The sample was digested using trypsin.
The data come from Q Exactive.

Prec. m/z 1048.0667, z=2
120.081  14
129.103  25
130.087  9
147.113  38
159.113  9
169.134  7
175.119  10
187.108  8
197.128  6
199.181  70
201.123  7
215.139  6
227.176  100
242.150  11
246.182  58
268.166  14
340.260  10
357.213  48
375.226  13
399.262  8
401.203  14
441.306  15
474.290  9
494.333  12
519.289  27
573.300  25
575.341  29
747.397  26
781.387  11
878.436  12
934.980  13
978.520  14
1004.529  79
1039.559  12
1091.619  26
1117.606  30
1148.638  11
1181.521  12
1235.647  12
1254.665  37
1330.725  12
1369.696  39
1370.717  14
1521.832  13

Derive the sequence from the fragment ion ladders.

Precursor (2+) at m/z 1048.0667: neutral mass 2094.119 Da.

For the y series, read from the C-terminus and start from water plus a proton (19.018):
y1 147.113: +128.095 = K
y2 246.182: +99.069 = V
y3 375.226: +129.044 = E
y4 474.290: +99.064 = V
y5 575.341: +101.051 = T
y7 747.397: +172.056 = a mass that would fit D + G
y? 1004.529: +257.132 = a mass that would fit A + W, or E + K, or R + T
y? 1117.606: +113.077 = L/I
y? 1254.665: +137.059 = H
y? 1369.696: +115.031 = D
Going from the last y ion to the whole peptide (MH+): 725.43 = a gap, left open

b series (read from the N-terminus; start 1.007, a proton):
b2 227.176: +226.169 = a mass that would fit L/I + L/I
b3 340.260: +113.084 = L/I
b4 441.306: +101.046 = T
b? 978.520: +537.214 = a gap, left open
b? 1091.619: +113.099 = L/I
b? 1148.638: +57.019 = G

Given the precursor mass, the b ion at 441.306 and the y ion at 1369.696 break bonds that are 285.13 apart: a mass that would fit E + R, or V + W
Given the precursor mass, the b ion at 1148.638 and the y ion at 747.397 break bonds that are 200.10 apart: a mass that would fit A + E, or L/I + S, or T + V

The steps fix [226.169 Da]LT[285.13 Da]DHLG[200.10 Da][172.056 Da]TVEVK, where a mass stands for residues that they leave open. Any L could be I.

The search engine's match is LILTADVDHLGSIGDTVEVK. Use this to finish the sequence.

226.169 = LI (calculated 226.168)
285.13 = ADV (calculated 285.132)
200.10 = SI (calculated 200.116)
172.056 = GD (calculated 172.048)
Peptide mass: 2094.121 Da (calculated).

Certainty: 99%
Marked peaks:
y1-H2O	129.103
y1-NH3	130.087
y1	147.113
internal LT-H2O	197.128
a2	199.181
internal SI	201.123
internal LT	215.139
b2	227.176
y2	246.182
b3	340.260
y3-H2O	357.213
y3	375.226
internal ILTA	399.262
internal LTAD	401.203
b4	441.306
y4	474.290
b5-H2O	494.333
y5	575.341
y7	747.397
y17 2+	878.436
y18 2+	934.980
b9	978.520
y10	1004.529
precursor-NH3 2+	1039.559
b10	1091.619
y11	1117.606
b11	1148.638
b12	1235.647
y12	1254.665
b13-H2O	1330.725
y13	1369.696
y13 isotope	1370.717